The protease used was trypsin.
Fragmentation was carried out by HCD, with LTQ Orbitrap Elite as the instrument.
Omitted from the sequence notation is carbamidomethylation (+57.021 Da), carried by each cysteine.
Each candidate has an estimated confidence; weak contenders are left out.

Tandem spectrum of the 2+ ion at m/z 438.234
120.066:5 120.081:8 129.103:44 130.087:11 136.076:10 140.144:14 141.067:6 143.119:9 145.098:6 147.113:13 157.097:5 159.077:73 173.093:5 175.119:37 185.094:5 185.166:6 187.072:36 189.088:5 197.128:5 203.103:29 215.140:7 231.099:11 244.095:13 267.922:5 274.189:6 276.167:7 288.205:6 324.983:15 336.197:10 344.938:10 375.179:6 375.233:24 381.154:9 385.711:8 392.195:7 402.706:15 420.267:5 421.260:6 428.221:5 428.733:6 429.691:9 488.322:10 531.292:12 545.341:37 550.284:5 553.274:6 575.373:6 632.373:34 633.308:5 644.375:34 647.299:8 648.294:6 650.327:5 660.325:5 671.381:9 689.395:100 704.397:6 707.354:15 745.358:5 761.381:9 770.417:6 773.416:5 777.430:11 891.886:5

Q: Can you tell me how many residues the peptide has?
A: A total of 9 residues.

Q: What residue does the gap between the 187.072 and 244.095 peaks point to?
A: Peak-to-peak difference 57.023; matches glycine (G), residue mass 57.021.

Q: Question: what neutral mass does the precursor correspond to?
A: 874.453 Da [(m/z − 1.00728) × 2].

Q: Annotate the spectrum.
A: 175.119 (y1+), 276.167 (y2+), 375.233 (y3+), 488.322 (y4+), 545.341 (y5+), 632.373 (y6+), 689.395 (y7+), 187.072 (b2+), 244.095 (b3+), 671.381 (y7-H2O+), 336.197 (y7-H2O++), 159.077 (a2+)

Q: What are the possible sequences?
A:
1) DAGSGLVTR (near certain, 99%)

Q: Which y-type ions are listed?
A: y1, y2, y3, y4, y5, y6 and y7.

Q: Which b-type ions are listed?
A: b2 and b3.

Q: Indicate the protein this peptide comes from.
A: Chitobiosyldiphosphodolichol beta-mannosyltransferase (ALG1, Q9BT22), residues 264 to 272.

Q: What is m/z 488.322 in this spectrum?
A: At m/z 488.322: y4+, corresponding to the last 4 residues (LVTR), charge 1+.